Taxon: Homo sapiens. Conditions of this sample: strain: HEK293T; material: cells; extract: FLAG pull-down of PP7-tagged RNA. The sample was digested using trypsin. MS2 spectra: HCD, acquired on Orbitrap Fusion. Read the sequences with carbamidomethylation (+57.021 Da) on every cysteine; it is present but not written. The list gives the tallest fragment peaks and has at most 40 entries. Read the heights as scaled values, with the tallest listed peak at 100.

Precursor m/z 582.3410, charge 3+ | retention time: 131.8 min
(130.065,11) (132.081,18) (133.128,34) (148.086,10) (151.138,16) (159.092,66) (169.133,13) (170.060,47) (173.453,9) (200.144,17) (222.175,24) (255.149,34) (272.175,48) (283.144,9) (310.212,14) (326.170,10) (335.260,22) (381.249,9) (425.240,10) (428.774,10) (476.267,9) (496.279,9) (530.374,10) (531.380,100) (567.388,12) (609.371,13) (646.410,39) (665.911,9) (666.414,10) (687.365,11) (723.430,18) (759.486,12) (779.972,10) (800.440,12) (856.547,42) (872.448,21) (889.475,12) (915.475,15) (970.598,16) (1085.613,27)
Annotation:
ion	m/z
y1	151.138
y2	222.175
y3	335.260
y5	531.380
y6	646.410
y7	759.486
y8	856.547
y8^2	428.774
y9	970.598
y10	1085.613
y11^2	609.371
y12^2	665.911
y13^2	723.430
y14^2	779.972
b7	889.475
y1-H2O	133.128
b7-NH3	872.448
a2	272.175
int. PVL	310.212
int. PLD	326.170
int. PVLA	381.249
int. LDPV	425.240
int. DLK[Label:2H(4)]D	476.267
imm W	159.092
y12^2 iso1	666.414
Plausible peptides:
1) WLDLK[Label:2H(4)]DNPLDPVLAK[Label:2H(4)] (prob. 0.99)
Modified residues: a SILAC label on K5 and a SILAC label on K15
Formula: C81H121[2H]8N19O23
Theoretical neutral mass: 1744.0011 Da
Error: +0.0 ppm
Backbone bonds with an ion: 13 of 14
Protein match: Leucine-rich repeat-containing protein 59 (LRRC59, Q96AG4)
Species: Homo sapiens
Residues whose order the peaks leave open: P11-V12